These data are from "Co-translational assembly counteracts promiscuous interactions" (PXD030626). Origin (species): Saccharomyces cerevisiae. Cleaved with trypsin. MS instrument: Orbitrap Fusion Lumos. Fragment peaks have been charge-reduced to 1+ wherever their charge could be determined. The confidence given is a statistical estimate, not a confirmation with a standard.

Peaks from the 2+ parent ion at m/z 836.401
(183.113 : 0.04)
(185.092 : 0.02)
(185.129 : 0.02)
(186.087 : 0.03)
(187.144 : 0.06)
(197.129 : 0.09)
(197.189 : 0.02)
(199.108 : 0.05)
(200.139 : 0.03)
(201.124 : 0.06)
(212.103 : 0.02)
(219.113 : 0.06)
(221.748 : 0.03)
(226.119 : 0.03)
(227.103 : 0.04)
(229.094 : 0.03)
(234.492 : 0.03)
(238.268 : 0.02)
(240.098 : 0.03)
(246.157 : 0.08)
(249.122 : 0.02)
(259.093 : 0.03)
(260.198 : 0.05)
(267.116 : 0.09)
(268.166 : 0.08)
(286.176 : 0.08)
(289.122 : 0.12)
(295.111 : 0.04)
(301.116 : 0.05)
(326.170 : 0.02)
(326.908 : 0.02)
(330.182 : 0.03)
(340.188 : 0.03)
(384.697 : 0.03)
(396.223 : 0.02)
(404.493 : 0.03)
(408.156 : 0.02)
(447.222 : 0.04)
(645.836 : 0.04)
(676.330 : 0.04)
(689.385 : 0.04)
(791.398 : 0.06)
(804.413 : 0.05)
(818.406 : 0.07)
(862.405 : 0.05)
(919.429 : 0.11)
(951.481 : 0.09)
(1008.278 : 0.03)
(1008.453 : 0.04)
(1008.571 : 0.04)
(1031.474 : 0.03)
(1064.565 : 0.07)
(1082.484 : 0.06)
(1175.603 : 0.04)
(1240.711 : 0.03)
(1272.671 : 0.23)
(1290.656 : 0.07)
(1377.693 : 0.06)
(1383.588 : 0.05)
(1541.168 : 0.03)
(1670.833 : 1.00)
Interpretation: YMSPELFDSNLDIK
ID confidence: high, 99%
Not ruled out: none found
PTMs: none
Chemical formula: C75H114N16O25S
Monoisotopic mass: 1670.7862 Da
Matched intensity: 17%
Backbone bonds with an ion: 7 of 13
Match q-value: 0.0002
Protein: Serine/threonine-protein kinase KSP1 (KSP1, P38691)
Position in protein: 246-259
Protein's organism: Saccharomyces cerevisiae
Observed mass: 1670.787 Da
What each peak is:
267.116	a2
951.481	y8
1290.656	y11
1064.565	y9
1377.693	y12
260.198	y2
804.413	y7
689.385	y6
1175.603	y10-H2O
295.111	b2
645.836	y11++
340.188	int PEL